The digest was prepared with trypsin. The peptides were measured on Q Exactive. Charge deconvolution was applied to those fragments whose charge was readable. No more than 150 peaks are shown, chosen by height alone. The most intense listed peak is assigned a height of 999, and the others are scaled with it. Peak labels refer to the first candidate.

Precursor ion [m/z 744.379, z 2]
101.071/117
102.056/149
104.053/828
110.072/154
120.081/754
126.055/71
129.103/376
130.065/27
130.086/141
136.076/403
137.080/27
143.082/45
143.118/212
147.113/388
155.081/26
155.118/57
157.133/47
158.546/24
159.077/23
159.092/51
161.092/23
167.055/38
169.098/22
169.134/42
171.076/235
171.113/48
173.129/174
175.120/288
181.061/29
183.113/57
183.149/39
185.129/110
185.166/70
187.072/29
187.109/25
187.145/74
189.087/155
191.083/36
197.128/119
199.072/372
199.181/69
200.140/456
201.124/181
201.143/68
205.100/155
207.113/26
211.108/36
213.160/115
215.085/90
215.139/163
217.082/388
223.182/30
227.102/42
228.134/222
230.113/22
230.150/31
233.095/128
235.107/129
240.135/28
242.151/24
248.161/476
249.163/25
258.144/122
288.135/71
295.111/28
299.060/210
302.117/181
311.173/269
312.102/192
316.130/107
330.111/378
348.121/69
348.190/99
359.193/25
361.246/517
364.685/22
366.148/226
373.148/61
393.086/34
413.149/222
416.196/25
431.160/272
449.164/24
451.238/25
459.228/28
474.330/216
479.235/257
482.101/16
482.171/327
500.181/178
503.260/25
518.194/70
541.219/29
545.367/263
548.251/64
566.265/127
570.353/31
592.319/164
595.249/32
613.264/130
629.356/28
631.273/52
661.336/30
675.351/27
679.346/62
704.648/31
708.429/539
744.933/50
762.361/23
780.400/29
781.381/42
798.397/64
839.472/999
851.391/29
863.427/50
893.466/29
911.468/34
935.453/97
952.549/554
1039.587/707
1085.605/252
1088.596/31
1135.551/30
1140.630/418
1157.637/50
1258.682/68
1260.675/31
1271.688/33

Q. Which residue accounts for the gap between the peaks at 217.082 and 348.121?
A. The residue matching the gap of 131.039 is methionine (M), residue mass 131.040.

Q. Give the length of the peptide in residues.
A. 13 residues in total.

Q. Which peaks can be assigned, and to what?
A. 102.056 a1, 104.053 imm M, 129.103 y1-H2O, 130.086 y1-NH3, 136.076 imm Y, 137.080 imm Y iso1, 147.113 y1, 157.133 internal AI-CO, 173.129 internal SL-CO, 183.113 internal SL-H2O, 185.129 internal AI, 187.145 internal IT-CO, 189.087 a2, 197.128 internal IT-H2O, 199.072 b2-H2O, 201.124 internal SL, 205.100 internal MT-CO, 207.113 internal YA-CO, 215.085 internal MT-H2O, 215.139 internal IT, 217.082 b2, 230.150 y2-H2O, 233.095 internal MT, 235.107 internal YA, 248.161 y2, 249.163 y2 iso1, 295.111 internal MY, 330.111 b3-H2O, 348.121 b3, 348.190 internal YAI, 361.246 y3, 366.148 internal MYA, 431.160 b4-H2O, 474.330 y4, 479.235 internal LMYA, 518.194 b5-H2O, 545.367 y5, 631.273 b6-H2O, 708.429 y6, 839.472 y7, 952.549 y8, 1039.587 y9, 1140.630 y10, 1271.688 y11

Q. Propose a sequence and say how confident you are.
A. ESMTSLMYAIITK (very strong, 99%)

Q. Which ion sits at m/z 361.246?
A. What appears at m/z 361.246 is y3, namely the last 3 residues (ITK), charge 1+.

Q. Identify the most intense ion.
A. The ion at m/z 839.472 is y7, corresponding to the last 7 residues (MYAIITK), charge 1+.

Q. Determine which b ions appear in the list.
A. b2 and b3.

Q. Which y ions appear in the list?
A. y1, y2, y3, y4, y5, y6, y7, y8, y9, y10 and y11.